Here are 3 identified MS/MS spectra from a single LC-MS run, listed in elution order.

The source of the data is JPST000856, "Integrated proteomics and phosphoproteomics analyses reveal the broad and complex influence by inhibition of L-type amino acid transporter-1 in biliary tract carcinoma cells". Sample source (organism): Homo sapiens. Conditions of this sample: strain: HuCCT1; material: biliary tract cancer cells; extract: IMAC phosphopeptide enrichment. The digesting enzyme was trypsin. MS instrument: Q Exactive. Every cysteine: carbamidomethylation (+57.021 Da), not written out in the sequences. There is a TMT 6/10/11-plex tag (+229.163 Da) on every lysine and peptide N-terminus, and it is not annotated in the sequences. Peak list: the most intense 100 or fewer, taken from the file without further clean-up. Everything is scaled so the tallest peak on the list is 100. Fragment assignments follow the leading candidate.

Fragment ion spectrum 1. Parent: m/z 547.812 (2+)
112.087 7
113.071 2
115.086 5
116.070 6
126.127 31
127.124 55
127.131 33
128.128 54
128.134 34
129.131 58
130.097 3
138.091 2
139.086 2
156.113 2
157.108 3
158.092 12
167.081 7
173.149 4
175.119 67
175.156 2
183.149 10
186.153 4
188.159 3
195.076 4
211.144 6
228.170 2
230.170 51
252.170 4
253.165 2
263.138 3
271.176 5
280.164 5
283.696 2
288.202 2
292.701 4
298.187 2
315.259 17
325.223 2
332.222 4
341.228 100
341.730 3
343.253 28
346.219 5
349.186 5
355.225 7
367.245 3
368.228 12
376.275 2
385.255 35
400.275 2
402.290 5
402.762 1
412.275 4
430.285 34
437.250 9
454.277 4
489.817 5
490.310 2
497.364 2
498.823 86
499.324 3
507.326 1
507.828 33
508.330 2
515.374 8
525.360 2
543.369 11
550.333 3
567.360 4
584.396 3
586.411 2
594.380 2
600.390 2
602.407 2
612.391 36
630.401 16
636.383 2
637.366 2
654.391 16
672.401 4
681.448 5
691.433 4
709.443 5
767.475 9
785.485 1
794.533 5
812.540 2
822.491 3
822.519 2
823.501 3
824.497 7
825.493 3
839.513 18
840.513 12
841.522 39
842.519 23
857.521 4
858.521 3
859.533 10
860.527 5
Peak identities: y1 +R = 175.119; y2 +L = 288.202; y3 +P = 385.255; b1 +L = 343.253; b2 +S = 430.285; b3 +L = 543.369; y1-18 = 157.108; y1-17 = 158.092; y2-17 = 271.176; y3-18 = 367.245; y3-17 = 368.228; y4-98 = 454.277; y5-98 = 567.360; y6-98 = 654.391; b2-18 = 412.275; b3-18 = 525.360; b4-98 = 612.391; b5-98 = 709.443; b6-98 = 822.519; a1 = 315.259; a2 = 402.290; a3 = 515.374; parent-98^2 = 498.823; int. PL-28 = 183.149; int. PL = 211.144; immonium R-17 = 112.087; whole tag = 230.170; reporter ion = 126.127; reporter ion = 127.124; reporter ion = 127.131; reporter ion = 128.128; reporter ion = 128.134; reporter ion = 129.131; parent-98^2+i = 499.324
Peptide call: LSLS(ph)PLR (secure)
Chemical formula: C43[13C]4H85N11[15N]O15P; Calculated monoisotopic mass: 1093.6100 Da; From protein: Microtubule-associated protein 1S (MAP1S, Q66K74)

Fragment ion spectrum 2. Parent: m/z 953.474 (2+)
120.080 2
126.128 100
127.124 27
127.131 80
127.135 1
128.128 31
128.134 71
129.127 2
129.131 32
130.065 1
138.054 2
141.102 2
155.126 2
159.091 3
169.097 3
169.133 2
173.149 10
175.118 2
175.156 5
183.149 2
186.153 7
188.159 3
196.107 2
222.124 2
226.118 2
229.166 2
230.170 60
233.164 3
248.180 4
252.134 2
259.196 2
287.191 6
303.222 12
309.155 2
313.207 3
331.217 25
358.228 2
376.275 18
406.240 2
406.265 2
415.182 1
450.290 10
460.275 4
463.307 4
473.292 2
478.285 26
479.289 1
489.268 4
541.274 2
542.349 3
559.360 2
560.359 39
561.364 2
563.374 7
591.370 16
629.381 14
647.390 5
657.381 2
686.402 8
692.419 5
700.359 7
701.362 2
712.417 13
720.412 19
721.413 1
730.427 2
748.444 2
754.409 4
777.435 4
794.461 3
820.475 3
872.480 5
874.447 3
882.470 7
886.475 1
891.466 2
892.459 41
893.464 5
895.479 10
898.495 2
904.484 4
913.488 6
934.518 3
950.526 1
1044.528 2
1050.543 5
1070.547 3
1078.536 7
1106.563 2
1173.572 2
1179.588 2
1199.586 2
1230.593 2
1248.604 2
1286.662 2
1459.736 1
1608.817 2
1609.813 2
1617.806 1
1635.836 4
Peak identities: y1 +K = 376.275; y2 +S = 463.307; y3 +P = 560.359; b1 +T = 331.217; b2 +F = 478.285; b3 +L = 591.370; b4 +E = 720.412; b5 +G = 777.435; b6 +D = 892.459; b7 +W = 1078.536; b8 +T = 1179.588; y3-18 = 542.349; y4-98 = 629.381; y5-98 = 730.427; b2-18 = 460.275; b6-18 = 874.447; b9-98 = 1248.604; a1 = 303.222; a2 = 450.290; a3 = 563.374; a4 = 692.419; a7 = 1050.543; parent-98^2 = 904.484; int. LEGD = 415.182; immonium F = 120.080; immonium W = 159.091; whole tag = 230.170; reporter ion = 126.128; reporter ion = 127.124; reporter ion = 127.131; reporter ion = 127.135; reporter ion = 128.128; reporter ion = 128.134; reporter ion = 129.127; reporter ion = 129.131; b2+i = 479.289; y3+i = 561.364; b4+i = 721.413; b6+i = 893.464
Peptide call: TFLEGDWTS(ph)PSK (probable); or TFLEGDWT(ph)SPSK (outside chance)
Positional isomers that this scan does not fully resolve.
Chemical formula: C78[13C]8H131N16[15N]2O28P; Calculated monoisotopic mass: 1904.9327 Da; From protein: Putative RNA-binding protein 15B (RBM15B, Q8NDT2)

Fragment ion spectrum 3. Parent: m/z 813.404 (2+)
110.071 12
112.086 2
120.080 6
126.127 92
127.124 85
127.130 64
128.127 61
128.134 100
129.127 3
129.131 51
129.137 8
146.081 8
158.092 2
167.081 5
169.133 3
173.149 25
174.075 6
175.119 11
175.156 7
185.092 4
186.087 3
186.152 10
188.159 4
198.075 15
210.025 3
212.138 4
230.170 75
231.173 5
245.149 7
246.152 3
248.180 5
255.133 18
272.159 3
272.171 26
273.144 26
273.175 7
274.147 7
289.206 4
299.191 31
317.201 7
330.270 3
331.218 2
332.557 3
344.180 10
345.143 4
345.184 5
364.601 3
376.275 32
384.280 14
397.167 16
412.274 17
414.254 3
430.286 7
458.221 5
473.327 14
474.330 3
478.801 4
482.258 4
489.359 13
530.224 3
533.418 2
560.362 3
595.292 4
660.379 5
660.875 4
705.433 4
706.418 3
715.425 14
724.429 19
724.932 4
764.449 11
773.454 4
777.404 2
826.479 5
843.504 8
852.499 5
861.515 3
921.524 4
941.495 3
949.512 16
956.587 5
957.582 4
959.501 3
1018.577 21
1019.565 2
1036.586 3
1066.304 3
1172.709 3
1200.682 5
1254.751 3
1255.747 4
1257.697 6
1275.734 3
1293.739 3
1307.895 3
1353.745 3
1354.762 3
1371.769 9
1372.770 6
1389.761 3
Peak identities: y1 +K = 376.275; y2 +I = 489.359; y4 +SE = 705.433; y5 +F = 852.499; b1 +S(ph) = 397.167; y6-98 = 921.524; y7-98 = 1018.577; b2-98 = 412.274; a2 = 482.258; immonium F = 120.080; whole tag = 230.170; reporter ion = 126.127; reporter ion = 127.124; reporter ion = 127.130; reporter ion = 128.127; reporter ion = 128.134; reporter ion = 129.127; reporter ion = 129.131; reporter ion = 129.137; whole tag+i = 231.173
Peptide call: S(ph)LPS(ph)FSEIK (secure)
Chemical formula: C62[13C]8H116N12[15N]2O25P2; Calculated monoisotopic mass: 1624.7920 Da; From protein: Histamine H1 receptor (HRH1, P35367)